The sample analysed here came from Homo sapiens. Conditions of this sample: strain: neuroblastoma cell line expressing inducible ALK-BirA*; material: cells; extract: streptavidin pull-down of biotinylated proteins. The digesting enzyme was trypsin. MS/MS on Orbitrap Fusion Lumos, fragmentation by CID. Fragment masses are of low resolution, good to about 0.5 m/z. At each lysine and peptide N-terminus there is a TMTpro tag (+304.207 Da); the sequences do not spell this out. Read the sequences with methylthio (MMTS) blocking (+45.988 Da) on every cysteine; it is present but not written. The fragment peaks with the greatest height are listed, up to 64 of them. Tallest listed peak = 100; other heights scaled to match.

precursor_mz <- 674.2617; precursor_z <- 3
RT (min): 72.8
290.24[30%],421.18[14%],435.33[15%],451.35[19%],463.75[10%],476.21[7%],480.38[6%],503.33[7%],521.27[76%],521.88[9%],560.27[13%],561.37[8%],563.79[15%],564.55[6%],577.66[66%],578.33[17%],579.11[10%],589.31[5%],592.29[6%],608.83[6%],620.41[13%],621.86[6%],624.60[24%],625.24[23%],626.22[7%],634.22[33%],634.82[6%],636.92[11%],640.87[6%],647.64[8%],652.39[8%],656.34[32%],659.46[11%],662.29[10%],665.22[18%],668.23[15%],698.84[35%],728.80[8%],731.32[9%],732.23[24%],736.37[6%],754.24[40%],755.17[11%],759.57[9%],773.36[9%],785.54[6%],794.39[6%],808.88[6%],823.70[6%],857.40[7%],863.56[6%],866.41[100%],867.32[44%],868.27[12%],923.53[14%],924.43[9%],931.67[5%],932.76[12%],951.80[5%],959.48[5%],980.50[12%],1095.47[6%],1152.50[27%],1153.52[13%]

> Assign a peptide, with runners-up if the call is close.
ECCHGDLLECADDR
ID confidence: 99%
Alternatives: none found

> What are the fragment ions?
{"290.24": "y2", "435.33": "b4^2+", "463.75": "b5^2+", "476.21": "y4", "521.27": "b6^2+", "577.66": "b7^2+", "625.24": "y5", "626.22": "y5 isotope", "634.22": "b8^2+", "698.84": "b9^2+", "732.23": "b3", "736.37": "y6-18", "754.24": "y6", "755.17": "y6 isotope", "773.36": "b10^2+", "794.39": "y13^2+", "808.88": "b11^2+", "857.40": "b12-18^2+", "866.41": "b12^2+", "980.50": "y8", "1095.47": "y9", "1152.50": "y10", "1153.52": "y10 isotope"}

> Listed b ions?
b3, b4, b5, b6, b7, b8, b9, b10, b11 and b12.

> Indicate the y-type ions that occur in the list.
y2, y4, y5, y6, y8, y9, y10 and y13.

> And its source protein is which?
Albumin (ALB, P02768), residues 268 to 281; number of other genes with the same peptide: 1.